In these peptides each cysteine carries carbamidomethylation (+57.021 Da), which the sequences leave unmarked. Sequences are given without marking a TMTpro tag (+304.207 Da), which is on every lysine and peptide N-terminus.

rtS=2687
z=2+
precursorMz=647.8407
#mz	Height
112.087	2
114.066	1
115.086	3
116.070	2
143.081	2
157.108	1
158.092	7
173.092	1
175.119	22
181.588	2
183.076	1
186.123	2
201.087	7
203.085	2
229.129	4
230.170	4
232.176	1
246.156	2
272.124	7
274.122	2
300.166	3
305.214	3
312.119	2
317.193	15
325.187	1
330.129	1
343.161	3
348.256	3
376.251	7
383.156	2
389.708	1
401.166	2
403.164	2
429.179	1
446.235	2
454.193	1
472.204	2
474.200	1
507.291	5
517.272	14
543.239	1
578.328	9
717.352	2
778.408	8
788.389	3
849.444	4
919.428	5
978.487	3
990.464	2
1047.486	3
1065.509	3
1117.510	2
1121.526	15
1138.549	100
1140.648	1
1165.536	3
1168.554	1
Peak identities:
y1: 175.119
y2: 246.156
y3: 317.193
y4: 446.235
y5: 517.272
y7: 717.352
y8: 788.389
y9: 919.428
b1: 376.251
b2: 507.291
b3: 578.328
b5: 778.408
b6: 849.444
b7: 978.487
y1-18: 157.108
y1-17: 158.092
y2-17: 229.129
y3-17: 300.166
a1: 348.256
int(AAE): 272.124
int(MAA): 274.122
int(EAE-18): 312.119
int(EAE): 330.129
int(AAEA): 343.161
int(AEAE): 401.166
int(MAAE): 403.164
R-17 immonium: 112.087
cleaved tag: 305.214
Hits:
  AMAAEAEAAR - confident, 99%
PTMs: only the fixed ones
Chemical formula: C47[13C]7H92N14[15N]2O18S
Error: -0.3 ppm
Share of listed intensity explained: 46%
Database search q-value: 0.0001
From protein: Stomatin (Stom, P54116)
Neutral mass: 1293.667 Da
Order not shown by the fragments: A4-E5

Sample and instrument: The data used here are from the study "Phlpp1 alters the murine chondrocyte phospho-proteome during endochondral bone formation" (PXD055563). Species: Mus musculus. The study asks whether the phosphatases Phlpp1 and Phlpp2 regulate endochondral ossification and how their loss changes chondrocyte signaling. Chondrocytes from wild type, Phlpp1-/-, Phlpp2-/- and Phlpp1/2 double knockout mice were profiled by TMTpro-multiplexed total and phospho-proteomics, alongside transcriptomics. Conditions of this sample: material: chondrocytes; extract: total protein (unenriched); fraction: 04. Cleavage enzyme: trypsin. Instrument = Orbitrap Fusion Lumos.